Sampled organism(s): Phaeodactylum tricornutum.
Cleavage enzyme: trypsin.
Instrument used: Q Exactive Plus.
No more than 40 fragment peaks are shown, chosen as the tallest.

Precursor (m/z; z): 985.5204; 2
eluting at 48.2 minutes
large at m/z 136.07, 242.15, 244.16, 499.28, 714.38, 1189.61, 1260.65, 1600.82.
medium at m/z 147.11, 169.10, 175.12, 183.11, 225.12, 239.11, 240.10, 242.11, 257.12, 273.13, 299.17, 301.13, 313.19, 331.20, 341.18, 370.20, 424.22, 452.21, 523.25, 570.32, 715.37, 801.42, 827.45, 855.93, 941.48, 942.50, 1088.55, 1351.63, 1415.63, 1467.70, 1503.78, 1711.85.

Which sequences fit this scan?
IQQPSGVATFNLGSAPASPK
Confidence: secure

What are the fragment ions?
- 147.11: y1+
- 169.10: int. AP
- 225.12: b2-NH3+
- 242.11: int. PSG
- 242.15: b2+
- 244.16: y2+
- 257.12: int. QQ
- 313.19: y3-H2O+
- 331.20: y3+
- 341.18: int. PSGV
- 370.20: b3+
- 499.28: y5+
- 570.32: y6+
- 714.38: y8+
- 827.45: y9+
- 855.93: y18-H2O++
- 1088.55: y11+
- 1189.61: y12+
- 1260.65: y13+
- 1503.78: y16+
- 1600.82: y17+
- 1711.85: y18-NH3+

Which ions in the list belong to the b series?
b2 and b3.

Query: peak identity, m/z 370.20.
That peak, m/z 370.20, is b3+: the first 3 residues (IQQ), charge 1+.

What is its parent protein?
Arf-GAP domain-containing protein (PTTT1_LOCUS2422, A0A8J9SMI8), residues 583 to 602.